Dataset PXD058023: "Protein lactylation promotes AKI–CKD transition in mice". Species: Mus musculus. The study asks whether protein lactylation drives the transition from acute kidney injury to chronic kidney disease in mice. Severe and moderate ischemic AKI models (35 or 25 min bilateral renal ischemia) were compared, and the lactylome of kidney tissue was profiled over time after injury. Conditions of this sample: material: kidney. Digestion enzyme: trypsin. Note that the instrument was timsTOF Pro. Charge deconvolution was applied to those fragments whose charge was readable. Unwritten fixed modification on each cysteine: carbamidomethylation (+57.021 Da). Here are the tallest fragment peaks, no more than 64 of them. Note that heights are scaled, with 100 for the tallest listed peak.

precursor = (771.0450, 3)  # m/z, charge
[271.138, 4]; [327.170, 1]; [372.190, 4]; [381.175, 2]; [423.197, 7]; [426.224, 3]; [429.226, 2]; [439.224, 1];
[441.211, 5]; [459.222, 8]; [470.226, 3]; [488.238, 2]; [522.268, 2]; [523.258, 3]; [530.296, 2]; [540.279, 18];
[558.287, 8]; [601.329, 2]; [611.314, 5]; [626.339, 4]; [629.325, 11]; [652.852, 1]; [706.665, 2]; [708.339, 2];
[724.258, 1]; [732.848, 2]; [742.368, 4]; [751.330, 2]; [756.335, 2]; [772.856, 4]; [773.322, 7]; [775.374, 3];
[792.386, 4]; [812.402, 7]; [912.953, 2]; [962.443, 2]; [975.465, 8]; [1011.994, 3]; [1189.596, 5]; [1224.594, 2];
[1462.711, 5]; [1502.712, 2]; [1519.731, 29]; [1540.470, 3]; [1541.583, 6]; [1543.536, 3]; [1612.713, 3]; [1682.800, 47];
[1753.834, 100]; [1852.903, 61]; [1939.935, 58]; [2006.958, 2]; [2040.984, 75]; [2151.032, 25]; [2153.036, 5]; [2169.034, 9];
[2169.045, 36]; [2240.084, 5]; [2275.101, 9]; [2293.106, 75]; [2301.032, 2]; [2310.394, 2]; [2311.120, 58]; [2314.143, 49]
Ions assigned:
y3 +HNR 426.22
y5 +LS 626.34
y7 +AD 812.40
y8 +Y 975.47
y8^2 488.24
y9 +K(hib) 1189.60
y11 +CI 1462.71
y12 +G 1519.73
y13 +Y 1682.80
y14 +A 1753.83
y15 +V 1852.90
y16 +S 1939.94
y17 +T 2040.98
y18 +Q 2169.03
y19 +A 2240.08
b3 +AAQ 271.14
b4 +T 372.19
b5 +S 459.22
b6 +V 558.29
b7 +A 629.33
b8 +Y 792.39
b18^2 1011.99
y12-NH3 1502.71
y18-H2O 2151.03
b5-H2O 441.21
b6-H2O 540.28
b7-H2O 611.31
a6 530.30
a7 601.33
precursor 2311.12
Best match: AAQTSVAYGCIK(hib)YADLSHNR
Match probability: 90%
PTMs: hydroxyisobutyrylation on K12 | Calculated monoisotopic mass: 2310.1063 Da | Backbone bonds with an ion: 15 of 19 | Protein match: Arginine--tRNA ligase, cytoplasmic (Rars1, Q9D0I9) | Protein's organism: Mus musculus | Residues whose order the peaks leave open: C10-I11, A14-D15, L16-S17, N19-R20